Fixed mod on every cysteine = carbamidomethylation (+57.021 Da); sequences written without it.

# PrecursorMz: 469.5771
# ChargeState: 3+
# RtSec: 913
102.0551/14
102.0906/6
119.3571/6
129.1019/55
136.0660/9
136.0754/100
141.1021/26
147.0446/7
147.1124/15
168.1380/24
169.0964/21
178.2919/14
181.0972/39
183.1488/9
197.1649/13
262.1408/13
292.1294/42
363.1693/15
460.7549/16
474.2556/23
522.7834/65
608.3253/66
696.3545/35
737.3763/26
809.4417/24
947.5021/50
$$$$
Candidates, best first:
#1 YQAPPIEPAHQR (90%)
Elemental formula: C63H95N19O18
Calculated monoisotopic mass: 1405.7102 Da
Bond coverage: 5 of 11
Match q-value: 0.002
Fragment annotation:
| m/z | ion |
|---|---|
| 608.33 | y5 |
| 737.38 | y6 +E |
| 947.50 | y8 +PI |
| 474.26 | y8^2 |
| 522.78 | y9^2 +P |
| 292.13 | b2 +YQ |
| 363.17 | b3 +A |
| 141.10 | internal-AP-CO |
| 169.10 | internal-AP |
| 102.06 | imm E |
| 136.08 | imm Y |

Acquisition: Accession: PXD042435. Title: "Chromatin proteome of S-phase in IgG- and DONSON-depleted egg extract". Species: Xenopus laevis. Recorded for this sample: material: egg extract replicating chromatin; fraction: band 04. The peptides come from proteins digested with trypsin. Measurements were performed with Orbitrap Fusion Lumos as the instrument.